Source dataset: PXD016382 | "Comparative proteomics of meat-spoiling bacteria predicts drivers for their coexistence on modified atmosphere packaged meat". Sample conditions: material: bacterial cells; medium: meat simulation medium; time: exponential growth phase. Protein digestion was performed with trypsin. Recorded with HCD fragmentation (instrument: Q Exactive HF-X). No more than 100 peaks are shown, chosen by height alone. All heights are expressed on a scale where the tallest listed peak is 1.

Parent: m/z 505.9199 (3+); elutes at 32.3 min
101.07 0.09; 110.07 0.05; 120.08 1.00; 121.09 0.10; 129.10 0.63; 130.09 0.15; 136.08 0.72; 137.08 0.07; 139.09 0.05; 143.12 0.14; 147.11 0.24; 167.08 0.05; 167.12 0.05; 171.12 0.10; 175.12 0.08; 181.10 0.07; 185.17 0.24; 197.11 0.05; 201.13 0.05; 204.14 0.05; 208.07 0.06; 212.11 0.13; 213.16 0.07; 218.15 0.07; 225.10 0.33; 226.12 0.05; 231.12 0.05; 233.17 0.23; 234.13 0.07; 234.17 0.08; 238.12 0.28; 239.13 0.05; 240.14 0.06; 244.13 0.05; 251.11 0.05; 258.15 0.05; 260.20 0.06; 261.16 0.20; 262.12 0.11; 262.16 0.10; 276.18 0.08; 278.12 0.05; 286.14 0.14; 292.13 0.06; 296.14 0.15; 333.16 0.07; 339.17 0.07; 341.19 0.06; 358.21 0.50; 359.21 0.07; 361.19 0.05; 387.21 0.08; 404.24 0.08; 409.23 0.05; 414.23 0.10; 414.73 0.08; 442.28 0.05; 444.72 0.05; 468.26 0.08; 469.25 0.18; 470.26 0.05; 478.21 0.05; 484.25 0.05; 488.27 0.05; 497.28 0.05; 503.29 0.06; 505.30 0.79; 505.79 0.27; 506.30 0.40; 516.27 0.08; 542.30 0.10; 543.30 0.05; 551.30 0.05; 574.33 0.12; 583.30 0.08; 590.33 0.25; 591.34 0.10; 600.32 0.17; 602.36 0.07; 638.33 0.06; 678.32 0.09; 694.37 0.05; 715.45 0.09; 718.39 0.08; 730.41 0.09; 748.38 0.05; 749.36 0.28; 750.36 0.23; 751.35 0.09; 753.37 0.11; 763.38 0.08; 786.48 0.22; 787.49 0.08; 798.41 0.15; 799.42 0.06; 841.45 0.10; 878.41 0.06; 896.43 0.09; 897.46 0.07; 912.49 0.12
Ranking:
#1 FKQFSDYNQPNK (0.99)
Modified residues: none
Elemental formula: C69H98N18O21
Precursor mass error: +14.8 ppm
Explained intensity: 37%
Cleavages seen: 9 of 11
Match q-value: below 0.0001
Precursor neutral mass: 1514.738 Da
Stretches of unproven order: F1-K2, N8-Q9
Ion assignments: 120.08 Imm-F; 136.08 Imm-Y; 129.10 y1-18; 358.21 y3; 147.11 y1; 261.16 y2; 469.25 y4-17; 600.32 y5; 130.09 y1-17; 753.37 b6; 121.09 Imm-F iso1; 101.07 Imm-Q; 468.26 y4-18; 276.18 b2; 583.30 y5-17; 404.24 b3; 387.21 b3-17; 763.38 y6; 359.21 y3 iso1; 137.08 Imm-Y iso1; 878.41 y7; 341.19 y3-17; 551.30 b4; 244.13 y2-17